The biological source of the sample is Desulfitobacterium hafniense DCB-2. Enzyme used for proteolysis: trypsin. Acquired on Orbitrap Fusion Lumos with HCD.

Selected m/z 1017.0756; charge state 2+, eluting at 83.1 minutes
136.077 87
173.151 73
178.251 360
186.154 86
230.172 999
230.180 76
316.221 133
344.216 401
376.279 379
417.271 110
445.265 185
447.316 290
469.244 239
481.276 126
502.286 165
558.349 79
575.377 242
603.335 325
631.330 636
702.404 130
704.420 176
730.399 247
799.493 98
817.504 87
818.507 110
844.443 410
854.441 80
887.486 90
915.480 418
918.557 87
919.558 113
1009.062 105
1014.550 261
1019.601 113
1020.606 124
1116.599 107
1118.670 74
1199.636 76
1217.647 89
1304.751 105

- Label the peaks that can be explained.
  y1: 376.279
y2: 447.316
y3: 575.377
y4: 704.420
y5: 817.504
y6: 918.557
y7: 1019.601
y8: 1118.670
b1: 344.216
b2: 445.265
b3: 502.286
b4: 631.330
b5: 730.399
b6: 844.443
b7: 915.480
b8: 1014.550
y3-NH3: 558.349
y5-H2O: 799.493
a1: 316.221
a2: 417.271
a4: 603.335
a5: 702.404
a7: 887.486
tag ion: 230.172
y7 isotope: 1020.606

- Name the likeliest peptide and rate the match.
  [+229.1629]-NTGEVNAVTTIEQAK[+229.1629]
How sure: 0.99

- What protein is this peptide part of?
  ABC transporter substrate-binding protein (Dhaf_1947, B8FR72), residues 173 to 187.

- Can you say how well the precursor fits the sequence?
  The expected m/z is 1017.0676, making the error +7.9 ppm.

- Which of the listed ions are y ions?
  y1, y2, y3, y4, y5, y6, y7 and y8.

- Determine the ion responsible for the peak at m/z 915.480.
  You are looking at b7 at m/z 915.480, which corresponds to the first 7 residues (NTGEVNA), charge 1+.